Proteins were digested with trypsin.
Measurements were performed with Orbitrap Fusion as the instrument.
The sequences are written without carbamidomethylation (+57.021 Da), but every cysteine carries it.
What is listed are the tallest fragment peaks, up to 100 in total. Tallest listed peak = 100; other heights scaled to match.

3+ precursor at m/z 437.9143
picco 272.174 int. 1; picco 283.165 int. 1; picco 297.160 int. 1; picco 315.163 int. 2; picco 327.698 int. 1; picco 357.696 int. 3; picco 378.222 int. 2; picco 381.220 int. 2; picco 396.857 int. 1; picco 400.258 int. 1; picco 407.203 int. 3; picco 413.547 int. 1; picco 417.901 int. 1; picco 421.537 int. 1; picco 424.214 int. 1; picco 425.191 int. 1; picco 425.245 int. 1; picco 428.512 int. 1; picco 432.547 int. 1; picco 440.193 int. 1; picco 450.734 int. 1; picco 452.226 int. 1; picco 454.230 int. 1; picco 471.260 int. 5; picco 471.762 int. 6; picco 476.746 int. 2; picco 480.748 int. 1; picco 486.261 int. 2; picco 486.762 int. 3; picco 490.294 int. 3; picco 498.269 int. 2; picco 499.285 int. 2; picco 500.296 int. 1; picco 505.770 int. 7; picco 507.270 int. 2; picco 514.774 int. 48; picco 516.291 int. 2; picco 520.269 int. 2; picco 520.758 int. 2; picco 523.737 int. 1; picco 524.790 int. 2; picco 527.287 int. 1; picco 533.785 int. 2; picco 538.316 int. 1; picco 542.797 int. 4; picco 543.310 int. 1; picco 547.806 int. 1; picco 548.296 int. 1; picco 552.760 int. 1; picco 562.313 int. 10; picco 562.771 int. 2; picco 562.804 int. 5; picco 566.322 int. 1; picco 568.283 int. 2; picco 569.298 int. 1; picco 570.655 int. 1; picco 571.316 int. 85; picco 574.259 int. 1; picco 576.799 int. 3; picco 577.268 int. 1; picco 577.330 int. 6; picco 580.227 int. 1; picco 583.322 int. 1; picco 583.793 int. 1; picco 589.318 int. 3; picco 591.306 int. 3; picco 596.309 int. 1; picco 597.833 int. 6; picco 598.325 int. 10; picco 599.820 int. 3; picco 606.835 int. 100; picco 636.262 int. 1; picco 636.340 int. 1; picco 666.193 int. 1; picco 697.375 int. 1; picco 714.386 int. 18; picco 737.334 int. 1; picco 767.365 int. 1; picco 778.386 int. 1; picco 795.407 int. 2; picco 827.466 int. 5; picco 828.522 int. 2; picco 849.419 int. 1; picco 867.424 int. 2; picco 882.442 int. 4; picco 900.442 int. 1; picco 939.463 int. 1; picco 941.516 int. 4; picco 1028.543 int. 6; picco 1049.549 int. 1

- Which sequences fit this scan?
  VAISNLHSNTKK
How sure: 99%
Could also be: none

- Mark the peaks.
  315.163 = int ISN, 357.696 = y6 2+, 452.226 = int SNLH, 471.260 = y8 2+, 471.762 = y8 2+ isotope, 490.294 = y4, 505.770 = y9-H2O 2+, 514.774 = y9 2+, 562.313 = y10-H2O 2+, 562.804 = y10-NH3 2+, 571.316 = y10 2+, 577.330 = y5, 583.322 = b11 2+, 597.833 = y11-H2O 2+, 598.325 = y11-NH3 2+, 606.835 = y11 2+, 714.386 = y6, 827.466 = y7, 941.516 = y8, 1028.543 = y9

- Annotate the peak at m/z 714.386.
  You are looking at y6 at m/z 714.386, which corresponds to the last 6 residues (HSNTKK), charge 1+.

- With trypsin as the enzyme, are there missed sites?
  The chain stayed uncut after K11, which makes 1.

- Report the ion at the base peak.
  Identity of m/z 606.835: y11 2+ - the last 11 residues (AISNLHSNTKK), charge 2+.